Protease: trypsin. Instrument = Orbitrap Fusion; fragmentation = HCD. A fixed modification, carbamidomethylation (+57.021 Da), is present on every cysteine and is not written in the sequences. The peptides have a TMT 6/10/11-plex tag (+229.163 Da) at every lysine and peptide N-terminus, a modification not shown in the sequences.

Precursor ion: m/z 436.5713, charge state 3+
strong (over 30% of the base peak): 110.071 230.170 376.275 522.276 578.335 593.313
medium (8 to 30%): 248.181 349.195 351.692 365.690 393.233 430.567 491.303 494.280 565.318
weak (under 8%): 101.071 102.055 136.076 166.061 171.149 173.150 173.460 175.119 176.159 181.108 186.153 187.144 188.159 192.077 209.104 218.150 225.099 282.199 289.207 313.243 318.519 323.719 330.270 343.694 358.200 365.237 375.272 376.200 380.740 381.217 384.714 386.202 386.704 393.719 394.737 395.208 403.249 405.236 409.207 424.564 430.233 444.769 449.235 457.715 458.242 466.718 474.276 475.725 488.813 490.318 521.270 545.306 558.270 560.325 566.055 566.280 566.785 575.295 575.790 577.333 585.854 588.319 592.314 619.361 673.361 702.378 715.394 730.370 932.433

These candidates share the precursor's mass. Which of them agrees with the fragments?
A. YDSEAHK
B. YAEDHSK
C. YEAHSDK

C, that is, YEAHSDK.

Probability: 99%
Peak identities: 376.275 y_1 | 491.303 y_2 | 578.335 y_3 | 715.394 y_4 | 358.200 y_4++ | 393.719 y_5++ | 458.242 y_6++ | 393.233 b_1 | 522.276 b_2 | 593.313 b_3 | 730.370 b_4 | 365.690 b_4++ | 409.207 b_5++ | 932.433 b_6 | 466.718 b_6++ | 474.276 y_2-NH3 | 560.325 y_3-H2O | 349.195 y_4-H2O++ | 384.714 y_5-H2O++ | 449.235 y_6-H2O++ | 457.715 b_6-H2O++ | 365.237 a_1 | 494.280 a_2 | 565.318 a_3 | 702.378 a_4 | 430.567 prec-H2O+++ | 181.108 int. AH-CO | 209.104 int. AH | 225.099 int. HS | 102.055 E immonium | 110.071 H immonium | 136.076 Y immonium | 230.170 tag ion